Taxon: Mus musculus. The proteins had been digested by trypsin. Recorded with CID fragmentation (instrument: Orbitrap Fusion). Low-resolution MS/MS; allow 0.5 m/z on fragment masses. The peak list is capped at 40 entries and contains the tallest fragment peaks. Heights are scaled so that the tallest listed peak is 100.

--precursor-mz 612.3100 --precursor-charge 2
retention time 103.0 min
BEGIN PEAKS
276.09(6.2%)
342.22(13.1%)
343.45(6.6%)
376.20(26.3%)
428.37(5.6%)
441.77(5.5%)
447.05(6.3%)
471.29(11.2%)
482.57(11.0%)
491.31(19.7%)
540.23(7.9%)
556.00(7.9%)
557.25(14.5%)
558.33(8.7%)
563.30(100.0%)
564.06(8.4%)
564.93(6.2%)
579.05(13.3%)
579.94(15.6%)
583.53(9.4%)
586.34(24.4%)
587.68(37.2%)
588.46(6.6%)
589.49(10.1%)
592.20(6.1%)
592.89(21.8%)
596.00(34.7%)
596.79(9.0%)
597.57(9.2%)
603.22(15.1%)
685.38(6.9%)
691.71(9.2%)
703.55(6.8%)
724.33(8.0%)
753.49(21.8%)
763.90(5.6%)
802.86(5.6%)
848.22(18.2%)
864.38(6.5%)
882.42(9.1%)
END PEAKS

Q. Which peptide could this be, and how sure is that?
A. (+42.01)-AEVES(+79.97)PLK(+229.16), confident, 99%

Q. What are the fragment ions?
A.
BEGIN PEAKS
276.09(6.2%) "unassigned"
342.22(13.1%) "b(3)"
343.45(6.6%) "unassigned"
376.20(26.3%) "y(1)"
428.37(5.6%) "unassigned"
441.77(5.5%) "y(5)++"
447.05(6.3%) "unassigned"
471.29(11.2%) "b(4) or y(2)-H2O"
482.57(11.0%) "unassigned"
491.31(19.7%) "y(6)++"
540.23(7.9%) "b(5)-H3PO4"
556.00(7.9%) "y(7)++"
557.25(14.5%) "unassigned"
558.33(8.7%) "unassigned"
563.30(100.0%) "parent-H3PO4++"
564.06(8.4%) "unassigned"
564.93(6.2%) "unassigned"
579.05(13.3%) "unassigned"
579.94(15.6%) "unassigned"
583.53(9.4%) "unassigned"
586.34(24.4%) "y(3)"
587.68(37.2%) "unassigned"
588.46(6.6%) "unassigned"
589.49(10.1%) "unassigned"
592.20(6.1%) "unassigned"
592.89(21.8%) "unassigned"
596.00(34.7%) "unassigned"
596.79(9.0%) "unassigned"
597.57(9.2%) "unassigned"
603.22(15.1%) "parent-H2O++"
685.38(6.9%) "unassigned"
691.71(9.2%) "unassigned"
703.55(6.8%) "unassigned"
724.33(8.0%) "unassigned"
753.49(21.8%) "y(4)"
763.90(5.6%) "unassigned"
802.86(5.6%) "unassigned"
848.22(18.2%) "b(7)"
864.38(6.5%) "y(5)-H2O"
882.42(9.1%) "y(5)"
END PEAKS

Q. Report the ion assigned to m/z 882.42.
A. The peak at m/z 882.42 is the ion y(5), which here means the last 5 residues (ESPLK), charge 1+.

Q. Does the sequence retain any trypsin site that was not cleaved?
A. Count: 0.